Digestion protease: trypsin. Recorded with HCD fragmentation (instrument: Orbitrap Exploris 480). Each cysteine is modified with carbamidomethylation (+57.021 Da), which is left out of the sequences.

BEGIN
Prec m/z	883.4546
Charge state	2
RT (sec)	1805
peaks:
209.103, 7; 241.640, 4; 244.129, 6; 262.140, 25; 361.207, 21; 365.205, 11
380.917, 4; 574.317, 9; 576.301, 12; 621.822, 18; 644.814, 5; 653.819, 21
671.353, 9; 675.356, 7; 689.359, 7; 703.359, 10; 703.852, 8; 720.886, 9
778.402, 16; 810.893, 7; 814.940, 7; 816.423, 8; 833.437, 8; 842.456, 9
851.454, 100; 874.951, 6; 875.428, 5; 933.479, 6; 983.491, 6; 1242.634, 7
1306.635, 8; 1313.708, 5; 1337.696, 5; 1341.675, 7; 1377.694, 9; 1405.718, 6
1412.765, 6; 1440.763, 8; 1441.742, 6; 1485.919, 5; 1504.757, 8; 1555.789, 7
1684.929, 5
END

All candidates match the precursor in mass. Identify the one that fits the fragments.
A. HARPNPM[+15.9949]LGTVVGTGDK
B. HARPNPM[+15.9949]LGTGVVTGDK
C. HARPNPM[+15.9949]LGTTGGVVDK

The answer is C. Matched b and y ions: 9 for A, 9 for B and 15 for C.

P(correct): 0.99
Fragment ions:
y2 262.140
y3 361.207
y6 574.317
y7 675.356
y9 833.437
y16(2+) 814.940
b2 209.103
b3 365.205
b5 576.301
b8 933.479
b13 1306.635
b13(2+) 653.819
b14 1405.718
b14(2+) 703.359
b15 1504.757
y2-18 244.129
y9-17 816.423
b13-64 1242.634
b13-18(2+) 644.814
precursor-64(2+) 851.454
precursor-17(2+) 874.951